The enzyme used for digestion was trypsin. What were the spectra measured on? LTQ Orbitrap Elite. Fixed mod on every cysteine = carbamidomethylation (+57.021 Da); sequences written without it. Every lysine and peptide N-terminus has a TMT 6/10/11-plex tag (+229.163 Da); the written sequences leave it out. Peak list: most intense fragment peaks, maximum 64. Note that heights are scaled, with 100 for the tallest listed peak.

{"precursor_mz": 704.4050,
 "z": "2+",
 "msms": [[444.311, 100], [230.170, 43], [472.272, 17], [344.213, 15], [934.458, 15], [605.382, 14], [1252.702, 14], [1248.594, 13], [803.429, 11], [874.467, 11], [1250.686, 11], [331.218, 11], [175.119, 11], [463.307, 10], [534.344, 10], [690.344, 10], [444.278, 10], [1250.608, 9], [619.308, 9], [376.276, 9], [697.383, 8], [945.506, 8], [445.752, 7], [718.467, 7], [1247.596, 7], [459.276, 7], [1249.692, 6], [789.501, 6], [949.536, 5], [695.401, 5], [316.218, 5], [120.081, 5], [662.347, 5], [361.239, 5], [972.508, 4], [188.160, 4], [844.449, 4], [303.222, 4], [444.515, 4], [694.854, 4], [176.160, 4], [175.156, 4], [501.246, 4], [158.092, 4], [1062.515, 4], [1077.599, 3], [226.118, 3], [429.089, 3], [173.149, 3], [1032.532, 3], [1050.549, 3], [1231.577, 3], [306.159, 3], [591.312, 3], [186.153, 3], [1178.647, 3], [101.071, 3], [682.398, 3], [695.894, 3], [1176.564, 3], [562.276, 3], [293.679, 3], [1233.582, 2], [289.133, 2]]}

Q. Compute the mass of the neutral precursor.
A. 1406.795 Da, obtained as 2 × (m/z − 1.00728).

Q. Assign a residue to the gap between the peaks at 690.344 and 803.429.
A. The match is leucine or isoleucine (L/I): gap 113.085, residue mass 113.084.

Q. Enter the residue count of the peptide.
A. 9 residues.

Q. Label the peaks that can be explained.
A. 101.071 -> imm(Q), 230.170 -> cleaved tag, 303.222 -> a1, 331.218 -> b1, 376.276 -> y1, 459.276 -> b2, 463.307 -> y2, 534.344 -> y3, 591.312 -> a3, 605.382 -> y4, 619.308 -> b3, 662.347 -> a4, 690.344 -> b4, 695.401 -> precursor-H2O^2, 695.894 -> precursor-NH3^2, 718.467 -> y5, 789.501 -> y6, 803.429 -> b5, 874.467 -> b6, 945.506 -> b7, 949.536 -> y7, 1032.532 -> b8, 1077.599 -> y8

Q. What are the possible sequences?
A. TQCALAASK (confidence 99%)

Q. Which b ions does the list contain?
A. b1, b2, b3, b4, b5, b6, b7 and b8.

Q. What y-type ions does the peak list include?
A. y1, y2, y3, y4, y5, y6, y7 and y8.

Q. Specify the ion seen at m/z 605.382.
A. m/z 605.382 is labelled y4, which refers to the last 4 residues (AASK), charge 1+.